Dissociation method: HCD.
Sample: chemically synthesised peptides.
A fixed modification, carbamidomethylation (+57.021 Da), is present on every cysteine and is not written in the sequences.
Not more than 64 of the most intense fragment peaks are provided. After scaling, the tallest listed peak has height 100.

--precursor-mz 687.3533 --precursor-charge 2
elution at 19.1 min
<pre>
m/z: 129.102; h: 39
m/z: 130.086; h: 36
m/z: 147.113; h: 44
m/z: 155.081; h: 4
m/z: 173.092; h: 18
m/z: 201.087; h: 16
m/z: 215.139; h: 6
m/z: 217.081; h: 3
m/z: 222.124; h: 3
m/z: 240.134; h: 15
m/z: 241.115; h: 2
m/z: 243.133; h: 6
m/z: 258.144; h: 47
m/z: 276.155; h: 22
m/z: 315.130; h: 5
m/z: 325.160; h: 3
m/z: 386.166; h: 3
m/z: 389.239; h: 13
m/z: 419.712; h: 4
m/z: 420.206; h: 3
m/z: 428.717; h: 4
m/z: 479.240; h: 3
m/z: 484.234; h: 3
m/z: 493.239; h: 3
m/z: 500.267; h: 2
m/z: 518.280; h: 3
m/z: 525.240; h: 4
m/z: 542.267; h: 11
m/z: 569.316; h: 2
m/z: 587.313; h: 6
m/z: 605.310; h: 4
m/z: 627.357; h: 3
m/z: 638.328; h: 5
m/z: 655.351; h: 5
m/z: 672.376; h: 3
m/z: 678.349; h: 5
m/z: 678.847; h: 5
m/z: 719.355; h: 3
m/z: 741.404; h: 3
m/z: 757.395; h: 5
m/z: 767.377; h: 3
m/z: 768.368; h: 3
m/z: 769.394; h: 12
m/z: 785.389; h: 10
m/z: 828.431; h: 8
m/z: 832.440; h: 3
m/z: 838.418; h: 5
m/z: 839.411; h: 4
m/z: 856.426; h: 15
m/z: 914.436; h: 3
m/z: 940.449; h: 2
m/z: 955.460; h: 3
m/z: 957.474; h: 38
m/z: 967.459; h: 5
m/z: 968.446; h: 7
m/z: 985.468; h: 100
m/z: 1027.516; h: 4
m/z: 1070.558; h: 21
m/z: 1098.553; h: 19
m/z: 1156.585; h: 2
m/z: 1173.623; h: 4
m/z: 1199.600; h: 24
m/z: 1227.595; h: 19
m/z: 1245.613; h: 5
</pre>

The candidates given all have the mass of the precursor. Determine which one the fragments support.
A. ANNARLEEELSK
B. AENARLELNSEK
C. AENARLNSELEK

Which one? C, AENARLNSELEK. Matching the b and y ions to the spectrum gives 4 for A, 13 for B and 21 for C.

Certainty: confident, 99%
Assigned peaks: {"y1": 147.113, "y2": 276.155, "y3": 389.239, "y4": 518.280, "y5": 605.310, "y6": 719.355, "y7": 832.440, "y10": 1173.623, "y10++": 587.313, "b2": 201.087, "b3": 315.130, "b4": 386.166, "b5": 542.267, "b6": 655.351, "b7": 769.394, "b8": 856.426, "b8++": 428.717, "b9": 985.468, "b9++": 493.239, "b10": 1098.553, "b11": 1227.595, "y1-H2O": 129.102, "y1-NH3": 130.086, "y2-H2O": 258.144, "y4-H2O": 500.267, "y10-NH3": 1156.585, "b5-NH3": 525.240, "b6-NH3": 638.328, "b8-H2O": 838.418, "b8-H2O++": 419.712, "b8-NH3++": 420.206, "b9-H2O": 967.459, "b9-NH3": 968.446, "b9-H2O++": 484.234, "a2": 173.092, "a6": 627.357, "a7": 741.404, "a8": 828.431, "a9": 957.474, "a10": 1070.558, "a11": 1199.600, "parent-H2O++": 678.349, "parent-NH3++": 678.847, "int EL-CO": 215.139, "int SE": 217.081, "int EL": 243.133}